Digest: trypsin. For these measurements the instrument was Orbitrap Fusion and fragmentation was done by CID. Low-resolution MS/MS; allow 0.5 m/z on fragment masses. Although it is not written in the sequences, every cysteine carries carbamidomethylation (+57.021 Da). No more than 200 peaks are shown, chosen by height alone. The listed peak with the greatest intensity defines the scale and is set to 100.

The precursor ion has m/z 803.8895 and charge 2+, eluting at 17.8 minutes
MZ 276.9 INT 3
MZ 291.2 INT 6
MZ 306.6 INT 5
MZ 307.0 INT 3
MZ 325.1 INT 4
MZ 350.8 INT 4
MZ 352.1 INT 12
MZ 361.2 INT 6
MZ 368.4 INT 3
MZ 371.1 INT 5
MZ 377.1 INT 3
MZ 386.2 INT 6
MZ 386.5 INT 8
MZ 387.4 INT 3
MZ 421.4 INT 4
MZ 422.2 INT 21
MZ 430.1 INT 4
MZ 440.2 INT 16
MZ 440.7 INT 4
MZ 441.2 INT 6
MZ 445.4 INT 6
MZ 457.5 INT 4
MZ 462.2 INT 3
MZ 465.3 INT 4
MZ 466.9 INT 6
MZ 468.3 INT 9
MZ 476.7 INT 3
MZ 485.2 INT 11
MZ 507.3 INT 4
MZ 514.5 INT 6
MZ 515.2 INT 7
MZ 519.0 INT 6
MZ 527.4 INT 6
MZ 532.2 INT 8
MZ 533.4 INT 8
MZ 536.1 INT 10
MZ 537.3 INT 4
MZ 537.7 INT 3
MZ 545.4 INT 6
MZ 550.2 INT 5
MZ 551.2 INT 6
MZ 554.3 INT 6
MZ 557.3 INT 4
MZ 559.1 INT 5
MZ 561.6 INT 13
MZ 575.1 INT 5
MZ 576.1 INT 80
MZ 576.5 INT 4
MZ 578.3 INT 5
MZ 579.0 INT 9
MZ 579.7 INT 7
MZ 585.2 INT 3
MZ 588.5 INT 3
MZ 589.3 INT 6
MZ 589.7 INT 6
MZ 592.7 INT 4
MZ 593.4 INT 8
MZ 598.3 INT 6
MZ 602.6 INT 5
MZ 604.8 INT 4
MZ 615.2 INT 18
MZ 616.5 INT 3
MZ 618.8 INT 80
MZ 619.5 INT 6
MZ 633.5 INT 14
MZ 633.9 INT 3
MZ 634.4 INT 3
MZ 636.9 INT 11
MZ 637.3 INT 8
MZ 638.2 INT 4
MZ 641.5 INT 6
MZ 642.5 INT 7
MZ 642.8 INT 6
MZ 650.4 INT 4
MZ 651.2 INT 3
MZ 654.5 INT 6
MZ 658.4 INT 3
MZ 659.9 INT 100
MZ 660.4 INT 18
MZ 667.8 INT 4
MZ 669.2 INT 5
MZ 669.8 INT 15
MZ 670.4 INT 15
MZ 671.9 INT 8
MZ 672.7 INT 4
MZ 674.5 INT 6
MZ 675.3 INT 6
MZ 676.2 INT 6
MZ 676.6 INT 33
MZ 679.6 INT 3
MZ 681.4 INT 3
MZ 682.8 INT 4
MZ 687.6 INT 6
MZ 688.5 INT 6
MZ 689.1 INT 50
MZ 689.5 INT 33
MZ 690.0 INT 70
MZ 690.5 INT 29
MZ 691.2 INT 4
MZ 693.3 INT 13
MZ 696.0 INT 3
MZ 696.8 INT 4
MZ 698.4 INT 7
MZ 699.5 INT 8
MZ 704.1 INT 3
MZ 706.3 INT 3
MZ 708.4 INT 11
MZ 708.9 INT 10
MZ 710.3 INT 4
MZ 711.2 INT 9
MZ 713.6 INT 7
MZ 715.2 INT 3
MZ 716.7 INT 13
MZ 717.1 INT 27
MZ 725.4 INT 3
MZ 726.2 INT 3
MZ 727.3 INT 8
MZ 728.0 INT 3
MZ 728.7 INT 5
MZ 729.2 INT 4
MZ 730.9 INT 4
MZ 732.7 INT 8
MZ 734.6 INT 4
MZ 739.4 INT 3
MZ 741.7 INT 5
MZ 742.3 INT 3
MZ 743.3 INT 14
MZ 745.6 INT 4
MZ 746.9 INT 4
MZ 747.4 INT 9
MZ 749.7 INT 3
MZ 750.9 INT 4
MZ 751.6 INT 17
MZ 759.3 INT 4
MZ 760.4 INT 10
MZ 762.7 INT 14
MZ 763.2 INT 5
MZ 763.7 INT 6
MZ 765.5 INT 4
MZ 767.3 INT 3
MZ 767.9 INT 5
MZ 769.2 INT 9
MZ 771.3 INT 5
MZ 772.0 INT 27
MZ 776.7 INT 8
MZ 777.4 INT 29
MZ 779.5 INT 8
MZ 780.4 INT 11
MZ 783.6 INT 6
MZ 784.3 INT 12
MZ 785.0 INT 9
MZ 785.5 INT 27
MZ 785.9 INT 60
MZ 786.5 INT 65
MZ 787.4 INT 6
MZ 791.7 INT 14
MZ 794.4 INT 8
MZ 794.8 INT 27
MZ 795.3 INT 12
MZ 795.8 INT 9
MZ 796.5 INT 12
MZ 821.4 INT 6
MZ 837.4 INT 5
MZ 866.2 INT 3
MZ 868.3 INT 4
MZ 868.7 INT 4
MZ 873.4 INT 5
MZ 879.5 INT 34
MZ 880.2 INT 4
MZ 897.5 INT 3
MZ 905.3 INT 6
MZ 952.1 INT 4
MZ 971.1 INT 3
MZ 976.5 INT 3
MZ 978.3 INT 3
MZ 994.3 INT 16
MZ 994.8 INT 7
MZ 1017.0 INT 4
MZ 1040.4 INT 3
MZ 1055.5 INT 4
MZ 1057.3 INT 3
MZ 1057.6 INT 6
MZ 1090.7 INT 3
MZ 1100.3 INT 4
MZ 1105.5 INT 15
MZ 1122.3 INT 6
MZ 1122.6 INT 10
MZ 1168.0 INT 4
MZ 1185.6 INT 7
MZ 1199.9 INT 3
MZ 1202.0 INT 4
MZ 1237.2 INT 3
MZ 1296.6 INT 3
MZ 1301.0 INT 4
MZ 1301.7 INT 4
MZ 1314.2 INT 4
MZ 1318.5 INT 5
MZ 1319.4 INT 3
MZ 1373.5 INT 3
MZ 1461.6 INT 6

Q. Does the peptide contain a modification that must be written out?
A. Nope.

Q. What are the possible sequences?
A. SSNPVQDKNSQSTSK 0.99

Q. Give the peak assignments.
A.
| m/z | ion |
|---|---|
| 386.2 | b(4) |
| 422.2 | y(4) |
| 440.2 | y(8)^2+ |
| 468.3 | b(5)-NH3 |
| 485.2 | b(5) |
| 550.2 | y(5) |
| 637.3 | y(6) |
| 638.2 | y(6) M+1 |
| 659.9 | y(12)^2+ |
| 710.3 | b(7)-H2O |
| 711.2 | b(7)-NH3 |
| 717.1 | y(13)^2+ |
| 760.4 | y(14)^2+ |
| 794.8 | parent-H2O^2+ |
| 879.5 | y(8) |
| 994.3 | y(9) |
| 1057.6 | b(10) |
| 1105.5 | y(10)-NH3 |
| 1122.6 | y(10) |
| 1185.6 | b(11) |

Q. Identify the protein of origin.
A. Protein TIME FOR COFFEE (TIC, Q94KE2), residues 715 to 729 (shared; other genes: 4).

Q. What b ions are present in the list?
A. b4, b5, b10 and b11.

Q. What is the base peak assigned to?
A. m/z 659.9 is assigned as y(12)^2+, that is, the last 12 residues (PVQDKNSQSTSK), charge 2+.

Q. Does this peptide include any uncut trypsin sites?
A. 1, C-terminal to K8.